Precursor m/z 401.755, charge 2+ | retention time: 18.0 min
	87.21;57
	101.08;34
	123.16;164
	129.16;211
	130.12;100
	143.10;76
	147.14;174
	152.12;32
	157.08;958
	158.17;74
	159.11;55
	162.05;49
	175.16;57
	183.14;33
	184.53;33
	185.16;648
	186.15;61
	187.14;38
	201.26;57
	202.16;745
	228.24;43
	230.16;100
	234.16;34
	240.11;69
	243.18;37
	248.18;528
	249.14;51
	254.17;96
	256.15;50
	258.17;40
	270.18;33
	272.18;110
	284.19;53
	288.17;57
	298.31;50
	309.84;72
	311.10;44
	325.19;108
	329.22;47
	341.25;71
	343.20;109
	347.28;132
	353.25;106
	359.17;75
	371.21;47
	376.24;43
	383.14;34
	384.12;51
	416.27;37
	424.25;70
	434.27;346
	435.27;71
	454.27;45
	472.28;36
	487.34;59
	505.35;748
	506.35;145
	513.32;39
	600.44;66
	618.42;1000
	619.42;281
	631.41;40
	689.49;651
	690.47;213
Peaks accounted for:
147.14 → y1+
248.18 → y2+
347.28 → y3+
434.27 → y4+
505.35 → y5+
618.42 → y6+
689.49 → y7+
185.16 → b2+
298.31 → b3+
129.16 → y1-H2O+
230.16 → y2-H2O+
329.22 → y3-H2O+
416.27 → y4-H2O+
487.34 → y5-H2O+
600.44 → y6-H2O+
157.08 → a2+
270.18 → a3+
341.25 → a4+
435.27 → y4+ iso1
506.35 → y5+ iso1
619.42 → y6+ iso1
690.47 → y7+ iso1
Peptide: LAIASVTK
Probability correct: 99%
Modifications: none
Formula: C36H67N9O11
Calculated mass: 801.4960 Da
Share of listed intensity explained: 67%
Cleavages seen: 7 of 7
Source protein: serine-type D-Ala-D-Ala carboxypeptidase (Ccel_1749, B8I2V7)
Protein's organism: Ruminiclostridium cellulolyticum
Residues whose order the peaks leave open: none

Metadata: Proteolytic enzyme: trypsin. For these measurements the instrument was LTQ Orbitrap Elite and fragmentation was done by HCD. Expect fragment mass errors of up to 0.5 m/z.